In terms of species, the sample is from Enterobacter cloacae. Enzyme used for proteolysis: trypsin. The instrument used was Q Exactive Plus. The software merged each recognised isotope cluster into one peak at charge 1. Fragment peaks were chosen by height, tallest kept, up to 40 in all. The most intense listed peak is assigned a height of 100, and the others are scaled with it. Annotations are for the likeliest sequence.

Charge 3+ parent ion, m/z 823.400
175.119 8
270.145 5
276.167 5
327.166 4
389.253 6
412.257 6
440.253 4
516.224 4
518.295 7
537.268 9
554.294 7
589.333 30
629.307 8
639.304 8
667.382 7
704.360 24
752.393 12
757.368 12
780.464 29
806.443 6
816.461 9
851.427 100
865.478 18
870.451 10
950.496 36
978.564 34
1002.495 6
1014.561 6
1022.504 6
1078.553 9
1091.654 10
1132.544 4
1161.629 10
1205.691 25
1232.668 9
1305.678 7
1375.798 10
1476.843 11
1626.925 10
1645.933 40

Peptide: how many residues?
Residues: 23.

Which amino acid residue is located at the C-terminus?
Arginine (R)

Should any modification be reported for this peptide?
No, none.

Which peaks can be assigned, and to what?
175.119 = y1, 276.167 = y2, 389.253 = y3, 516.224 = b6, 518.295 = y4, 589.333 = y5, 629.307 = b7, 704.360 = y6, 757.368 = b8, 851.427 = y7, 870.451 = b9, 950.496 = y8, 1078.553 = y9, 1132.544 = b11

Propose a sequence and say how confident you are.
MGAGQALQLFDGSNQVFDAEITR
Match probability: 0.85
Alternatives: MGAGQAIQLFDGSNQVFDAEITR (0.10)

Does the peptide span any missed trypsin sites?
The peptide contains none.

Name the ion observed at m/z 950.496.
The ion at m/z 950.496 is y8, corresponding to the last 8 residues (VFDAEITR), charge 1+.

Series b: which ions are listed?
b6, b7, b8, b9 and b11.

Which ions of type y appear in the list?
y1, y2, y3, y4, y5, y6, y7, y8 and y9.